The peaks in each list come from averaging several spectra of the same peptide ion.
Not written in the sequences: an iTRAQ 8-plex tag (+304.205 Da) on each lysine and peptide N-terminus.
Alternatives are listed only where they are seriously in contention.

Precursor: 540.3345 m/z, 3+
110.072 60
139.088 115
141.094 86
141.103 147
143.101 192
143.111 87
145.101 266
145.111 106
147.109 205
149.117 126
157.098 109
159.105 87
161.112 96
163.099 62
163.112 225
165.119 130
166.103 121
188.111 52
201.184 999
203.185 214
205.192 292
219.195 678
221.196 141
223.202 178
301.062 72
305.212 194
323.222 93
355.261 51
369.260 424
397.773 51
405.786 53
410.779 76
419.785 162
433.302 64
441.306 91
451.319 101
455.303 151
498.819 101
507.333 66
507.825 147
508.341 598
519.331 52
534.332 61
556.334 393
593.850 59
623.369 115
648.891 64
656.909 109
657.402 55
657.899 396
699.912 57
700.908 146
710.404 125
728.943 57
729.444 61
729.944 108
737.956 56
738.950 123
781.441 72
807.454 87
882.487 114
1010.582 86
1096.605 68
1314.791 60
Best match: KTASN[+0.9840]GK
Match confidence: very strong, 99%
Formula: C49[13C]21H123N18[15N]3O21 | Backbone bonds with an ion: 6 of 6 | Protein: UPF0339 protein YegP (yegP, P76402) | Organism: Escherichia coli | Order not fixed by the main ion series: none
Annotated peaks: tag ion at 305.212, b1^2+ at 369.260, b2-H2O^2+ at 410.779, b2^2+ at 419.785, y1-H2O at 433.302, y1 at 451.319, b3^2+ at 455.303, b4^2+ at 498.819, y2 at 508.341, p-H2O^3+ at 534.332, b5^2+ at 556.334, y3 at 623.369, y4 at 710.404, y5 at 781.441, y6 at 882.487

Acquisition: organism=Escherichia coli. Frag. method: HCD.